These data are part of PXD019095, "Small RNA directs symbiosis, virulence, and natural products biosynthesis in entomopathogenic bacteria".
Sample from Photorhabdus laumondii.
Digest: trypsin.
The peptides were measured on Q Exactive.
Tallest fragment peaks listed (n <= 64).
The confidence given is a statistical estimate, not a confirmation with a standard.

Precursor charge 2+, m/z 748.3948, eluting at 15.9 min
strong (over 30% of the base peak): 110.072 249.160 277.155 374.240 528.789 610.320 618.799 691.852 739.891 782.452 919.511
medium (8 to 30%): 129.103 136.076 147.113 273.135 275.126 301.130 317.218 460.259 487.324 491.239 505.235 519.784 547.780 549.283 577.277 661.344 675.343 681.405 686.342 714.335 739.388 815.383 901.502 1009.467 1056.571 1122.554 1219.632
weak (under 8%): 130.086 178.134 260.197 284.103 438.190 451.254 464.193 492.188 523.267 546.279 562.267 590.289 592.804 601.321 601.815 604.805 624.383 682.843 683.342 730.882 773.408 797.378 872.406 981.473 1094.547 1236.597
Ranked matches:
#1 IYYHHTGHIGGIK (0.99)
PTMs: none
Precursor error: +1.2 ppm
Explained intensity: 92%
Bond coverage: 12 of 12
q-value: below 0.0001
Source protein: Large ribosomal subunit protein uL13 (rplM, Q7N078)
Neutral mass: 1494.775 Da
Order taken from the database: none
Fragment annotation: 919.511 -> y9, 110.072 -> imm H, 782.452 -> y8, 528.789 -> y10++, 610.320 -> y11++, 374.240 -> y4, 618.799 -> b11++, 277.155 -> b2, 249.160 -> a2, 739.891 -> prec-H2O++ isotope, 691.852 -> y12++, 136.076 -> imm Y, 1056.571 -> y10, 681.405 -> y7, 739.388 -> prec-H2O++, 301.130 -> int YH, 549.283 -> a4, 577.277 -> b4, 487.324 -> y5, 147.113 -> y1, 1219.632 -> y11, 273.135 -> int YH-CO, 1009.467 -> b8, 714.335 -> b5, 901.502 -> y9-H2O, 505.235 -> b8++, 129.103 -> y1-H2O, 686.342 -> a5, 460.259 -> y9++, 675.343 -> b12++, 519.784 -> y10-H2O++, 317.218 -> y3, 1122.554 -> b9, 275.126 -> int HH, 815.383 -> b6, 260.197 -> y2, 624.383 -> y6, 590.289 -> b10++, 601.321 -> y11-H2O++, 683.342 -> y12-NH3++, 130.086 -> y1-NH3, 464.193 -> int YYH, 1236.597 -> b11, 981.473 -> a8, 601.815 -> y11-H2O++ isotope, 438.190 -> int YHH, 872.406 -> b7, 451.254 -> y9-H2O++, 682.843 -> y12-H2O++, 797.378 -> b6-H2O, 1094.547 -> a9